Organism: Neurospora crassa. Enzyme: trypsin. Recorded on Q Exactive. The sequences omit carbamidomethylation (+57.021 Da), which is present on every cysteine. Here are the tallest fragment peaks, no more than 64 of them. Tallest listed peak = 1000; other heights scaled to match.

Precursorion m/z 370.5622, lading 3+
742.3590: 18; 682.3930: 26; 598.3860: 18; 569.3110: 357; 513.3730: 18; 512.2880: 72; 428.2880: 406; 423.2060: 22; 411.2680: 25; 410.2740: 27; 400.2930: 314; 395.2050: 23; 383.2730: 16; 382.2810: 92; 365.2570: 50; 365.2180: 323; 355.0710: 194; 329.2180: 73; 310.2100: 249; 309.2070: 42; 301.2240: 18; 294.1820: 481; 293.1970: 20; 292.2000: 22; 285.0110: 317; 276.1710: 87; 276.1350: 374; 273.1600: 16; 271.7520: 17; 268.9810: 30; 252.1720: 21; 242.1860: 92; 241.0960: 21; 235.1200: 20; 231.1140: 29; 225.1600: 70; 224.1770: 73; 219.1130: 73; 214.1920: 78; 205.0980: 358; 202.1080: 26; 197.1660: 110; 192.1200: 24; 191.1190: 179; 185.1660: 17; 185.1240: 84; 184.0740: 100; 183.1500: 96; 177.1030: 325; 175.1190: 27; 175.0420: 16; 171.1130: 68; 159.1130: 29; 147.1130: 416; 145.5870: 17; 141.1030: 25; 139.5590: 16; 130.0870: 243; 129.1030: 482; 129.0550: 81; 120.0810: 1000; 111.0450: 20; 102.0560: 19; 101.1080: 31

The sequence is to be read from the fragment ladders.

Taking the precursor at m/z 370.5622 with its charge of 3+, we get a neutral mass of 1108.665 Da.

y ladder (C-terminus first), start = water + proton (19.018):
y1 147.1130: +128.0952 = K
y2 294.1820: +147.0690 = F
y3 365.2180: +71.0360 = A
y4 512.2880: +147.0700 = F
y5 569.3110: +57.0230 = G
y6 682.3930: +113.0820 = L/I
Remainder from the last y ion to MH+: 427.28 = a gap, left open

Stepping through the b ions from the N-terminus, beginning from a proton (1.007):
b2 242.1860: +241.1787 = tentatively K + L/I, order unknown
b3 329.2180: +87.0320 = S
b4 428.2880: +99.0700 = V
b6 598.3860: +170.0980 = tentatively A + V, or G + L/I, order unknown

Reading, N- to C-terminus: <241.1787>SVLGFAFK (unresolved stretches are given as masses). Leu and Ile weigh the same, so both are written L.

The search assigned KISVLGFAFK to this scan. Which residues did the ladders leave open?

241.1787 Da is KI, whose residues add up to 241.179.
The whole peptide comes to 1108.664 Da, against 1108.665 measured.

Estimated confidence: 99%
Fragment annotation: 120.0810 is F immonium | 129.1030 is y1-18 | 294.1820 is y2 | 147.1130 is y1 | 428.2880 is b4 | 276.1350 is GFA internal | 205.0980 is GF internal | 569.3110 is y5 | 177.1030 is GF-28 internal | 365.2180 is y3 | 400.2930 is a4 | 130.0870 is y1-17 | 191.1190 is FA-28 internal | 242.1860 is b2 | 276.1710 is y2-18 | 214.1920 is a2 | 224.1770 is b2-18 | 219.1130 is FA internal | 329.2180 is b3 | 512.2880 is y4 | 225.1600 is b2-17 | 171.1130 is LG internal | 101.1080 is a1 | 410.2740 is b4-18 | 682.3930 is y6 | 192.1200 is FA-28 internal+i | 423.2060 is GFAF internal | 598.3860 is b6 | 301.2240 is a3